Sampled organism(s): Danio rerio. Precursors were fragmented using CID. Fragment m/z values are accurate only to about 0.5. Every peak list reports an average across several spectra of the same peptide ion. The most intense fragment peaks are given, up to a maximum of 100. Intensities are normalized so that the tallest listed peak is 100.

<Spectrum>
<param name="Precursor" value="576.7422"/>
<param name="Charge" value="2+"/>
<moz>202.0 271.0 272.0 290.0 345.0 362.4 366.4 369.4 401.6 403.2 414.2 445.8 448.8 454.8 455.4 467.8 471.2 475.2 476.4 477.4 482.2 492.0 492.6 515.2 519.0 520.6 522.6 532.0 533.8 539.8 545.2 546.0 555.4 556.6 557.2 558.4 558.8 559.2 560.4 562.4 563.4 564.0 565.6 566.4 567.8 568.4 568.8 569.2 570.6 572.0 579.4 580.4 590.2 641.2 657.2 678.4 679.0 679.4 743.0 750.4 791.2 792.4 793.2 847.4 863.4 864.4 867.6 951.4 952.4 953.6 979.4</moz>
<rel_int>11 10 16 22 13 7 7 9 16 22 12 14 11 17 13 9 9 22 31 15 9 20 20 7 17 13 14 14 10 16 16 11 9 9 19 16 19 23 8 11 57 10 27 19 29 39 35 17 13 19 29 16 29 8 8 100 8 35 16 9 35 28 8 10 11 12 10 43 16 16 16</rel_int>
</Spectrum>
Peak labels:
y2 290.0
y3 403.2
y4 563.4
y5 678.4
y6 791.2
y7 951.4
y7++ 476.4
b2 202.0
b3 362.4
b4 475.2
b5 590.2
b6 750.4
b7 863.4
b3-NH3 345.0
p-H2O++ 567.8
y7 M+1 952.4
Sequence: SNC(cam)LDC(cam)LDR
Match confidence: 99%
Alternative assignments: none
Formula: C43H73N15O18S2; Bonds covered: 6 of 8; Order not shown by the fragments: S1-N2, D8-R9